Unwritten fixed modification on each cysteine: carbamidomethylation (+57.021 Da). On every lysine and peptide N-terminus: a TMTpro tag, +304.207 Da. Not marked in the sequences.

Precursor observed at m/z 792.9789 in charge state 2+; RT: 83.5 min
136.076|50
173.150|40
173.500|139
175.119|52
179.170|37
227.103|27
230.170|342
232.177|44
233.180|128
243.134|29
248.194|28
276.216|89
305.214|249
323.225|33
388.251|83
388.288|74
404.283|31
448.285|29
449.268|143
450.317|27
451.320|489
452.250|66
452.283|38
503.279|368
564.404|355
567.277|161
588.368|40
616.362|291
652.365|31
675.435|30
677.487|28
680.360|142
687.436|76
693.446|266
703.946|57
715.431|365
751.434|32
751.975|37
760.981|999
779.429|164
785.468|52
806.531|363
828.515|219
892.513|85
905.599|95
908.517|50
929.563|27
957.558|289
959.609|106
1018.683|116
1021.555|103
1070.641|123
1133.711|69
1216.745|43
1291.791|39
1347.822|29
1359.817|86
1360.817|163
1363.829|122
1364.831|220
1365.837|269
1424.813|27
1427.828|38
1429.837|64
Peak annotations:
parent-CH4SO++ 760.98
y1 451.32
b2-CH4SO 503.28
b4-CH4SO 715.43
y4 806.53
y2 564.40
b3-CH4SO 616.36
b6-CH4SO 957.56
y3 693.45
cleaved tag 305.21
b5-CH4SO 828.52
b4 779.43
b2 567.28
b3 680.36
b7-CH4SO 1070.64
y6 1018.68
b6 1021.56
y5 905.60
b5 892.51
y7 1133.71
b1 452.25
a4 751.43
a3 652.37
y3-H2O 675.44
Possible peptides:
1. M(+15.99)DLVLELK (0.99)
Calculated monoisotopic mass: 1583.9454 Da | Intensity explained: 64% | Neutral mass: 1583.943 Da

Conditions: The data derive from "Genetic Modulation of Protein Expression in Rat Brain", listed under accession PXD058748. Biological source: Rattus norvegicus. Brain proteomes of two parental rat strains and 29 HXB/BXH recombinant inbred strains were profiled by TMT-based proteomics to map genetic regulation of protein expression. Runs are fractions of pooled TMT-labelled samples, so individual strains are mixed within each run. Sample details: material: whole brain. The proteins had been digested by trypsin. Spectra were acquired by HCD fragmentation; the instrument was Orbitrap Fusion.